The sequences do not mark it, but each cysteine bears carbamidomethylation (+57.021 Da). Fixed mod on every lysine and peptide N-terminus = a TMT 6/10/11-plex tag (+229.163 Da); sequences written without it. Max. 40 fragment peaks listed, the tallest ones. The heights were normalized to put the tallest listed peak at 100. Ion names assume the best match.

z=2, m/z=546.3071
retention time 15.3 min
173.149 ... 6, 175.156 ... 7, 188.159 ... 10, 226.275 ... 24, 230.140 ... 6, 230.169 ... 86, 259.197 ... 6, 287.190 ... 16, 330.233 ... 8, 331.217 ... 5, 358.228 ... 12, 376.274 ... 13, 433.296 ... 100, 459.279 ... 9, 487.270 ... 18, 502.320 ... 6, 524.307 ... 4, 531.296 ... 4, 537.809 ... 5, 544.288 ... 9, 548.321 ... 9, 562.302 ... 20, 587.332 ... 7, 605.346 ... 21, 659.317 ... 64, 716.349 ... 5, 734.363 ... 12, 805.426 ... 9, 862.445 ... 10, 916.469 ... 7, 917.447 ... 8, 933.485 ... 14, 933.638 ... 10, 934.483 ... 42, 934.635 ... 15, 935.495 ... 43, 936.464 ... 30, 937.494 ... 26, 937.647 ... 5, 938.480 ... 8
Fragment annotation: y1 +K = 376.27; y2 +G = 433.30; y3 +D = 548.32; y4 +G = 605.35; b3 +AEG = 487.27; b4 +G = 544.29; b5 +D = 659.32; y3-17 = 531.30; y4-18 = 587.33; a3 = 459.28; tag ion = 230.17
Call: AEGGDGK
Confidence: 0.80
Alternatives: AGEGDGK, probability 0.15
The peaks leave doubt about the order of one residue pair.
Neutral mass: 1090.600 Da

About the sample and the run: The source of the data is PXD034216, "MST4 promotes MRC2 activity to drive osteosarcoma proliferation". The sample was obtained from Homo sapiens. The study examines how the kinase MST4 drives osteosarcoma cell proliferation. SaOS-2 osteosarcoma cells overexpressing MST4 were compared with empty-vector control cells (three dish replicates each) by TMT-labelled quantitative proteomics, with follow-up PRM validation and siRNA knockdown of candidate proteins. Digestion of the proteins employed trypsin. Fragment spectra were generated by HCD and measured on Orbitrap Fusion.